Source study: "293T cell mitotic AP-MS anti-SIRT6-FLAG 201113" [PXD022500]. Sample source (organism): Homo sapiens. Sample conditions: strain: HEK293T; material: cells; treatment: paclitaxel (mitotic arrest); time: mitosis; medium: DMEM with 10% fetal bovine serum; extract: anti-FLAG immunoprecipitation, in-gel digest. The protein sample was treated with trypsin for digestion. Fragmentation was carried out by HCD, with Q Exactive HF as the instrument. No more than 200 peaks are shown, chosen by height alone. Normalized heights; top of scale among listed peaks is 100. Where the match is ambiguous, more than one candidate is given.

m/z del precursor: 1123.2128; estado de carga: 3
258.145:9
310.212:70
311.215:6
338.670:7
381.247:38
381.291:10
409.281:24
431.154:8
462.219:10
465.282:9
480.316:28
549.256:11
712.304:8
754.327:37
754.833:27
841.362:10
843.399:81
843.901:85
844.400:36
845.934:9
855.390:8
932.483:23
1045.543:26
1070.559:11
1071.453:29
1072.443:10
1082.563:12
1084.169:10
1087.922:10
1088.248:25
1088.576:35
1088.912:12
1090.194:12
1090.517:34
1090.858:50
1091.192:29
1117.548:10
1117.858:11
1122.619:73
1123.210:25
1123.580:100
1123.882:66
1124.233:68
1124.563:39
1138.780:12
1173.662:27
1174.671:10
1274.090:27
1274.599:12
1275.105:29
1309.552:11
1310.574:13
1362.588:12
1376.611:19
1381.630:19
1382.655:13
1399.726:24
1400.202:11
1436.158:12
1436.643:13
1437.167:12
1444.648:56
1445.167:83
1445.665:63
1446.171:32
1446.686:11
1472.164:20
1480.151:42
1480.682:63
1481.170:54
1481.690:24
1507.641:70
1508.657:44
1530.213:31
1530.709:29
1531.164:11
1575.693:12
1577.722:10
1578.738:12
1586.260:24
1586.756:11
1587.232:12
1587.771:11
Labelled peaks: y2-H2O (258.145) | b3 (310.212) | b3 iso1 (311.215) | internal-PLVA (381.247) | b4 (409.281) | y4 (462.219) | b5 (480.316) | y5 (549.256) | y6 (712.304) | y13²⁺ (754.327) | y13²⁺ iso1 (754.833) | y7 (841.362) | y9 (1071.453) | parent-NH3³⁺ (1117.548) | parent³⁺ (1123.210) | y22²⁺ (1274.090) | y22²⁺ iso1 (1274.599) | y22²⁺ iso2 (1275.105) | y11 (1309.552) | y25-NH3²⁺ (1436.158) | y25²⁺ (1444.648) | b26-NH3²⁺ (1445.167) | b26-NH3²⁺ iso1 (1445.665) | b26-NH3²⁺ iso2 (1446.171) | y26²⁺ (1480.151) | y13 (1507.641) | y13 iso1 (1508.657) | y28-NH3²⁺ (1577.722) | y28²⁺ (1586.260) | y28²⁺ iso1 (1586.756)
Rank 1: VPLVAPEDLRDDIIENAPTTHTEEYSGEEK (strong)
Monoisotopic mass: 3366.6103 Da; Error: +1.9 ppm; Bonds covered: 12 of 29; Source protein: Protein arginine N-methyltransferase 5 (PRMT5, O14744); Location: 155-184; Residues the ladder does not order: V1-P2, P6-D8, L9-A17, P18-T19, T20-H21, T22-E23, G27-K30